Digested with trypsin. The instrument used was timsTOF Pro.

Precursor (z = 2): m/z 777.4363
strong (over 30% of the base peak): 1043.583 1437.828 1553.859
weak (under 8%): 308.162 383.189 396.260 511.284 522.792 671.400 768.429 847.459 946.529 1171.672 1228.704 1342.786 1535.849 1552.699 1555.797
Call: DPLGKPVQGVSVTTR (confidence 0.90)
Modifications: none; Calculated monoisotopic mass: 1552.8573 Da; Cleavages seen: 6 of 14; Measured neutral mass: 1552.858 Da; Residues whose order the peaks leave open: D1-P2, Q8-R15
Peak annotations: 308.162 b3-H2O, 383.189 b4, 396.260 internal PLGK, 511.284 b5, 671.400 y13^2, 768.429 parent-H2O^2, 847.459 y8, 946.529 y9, 1043.583 y10, 1171.672 y11, 1228.704 y12, 1553.859 parent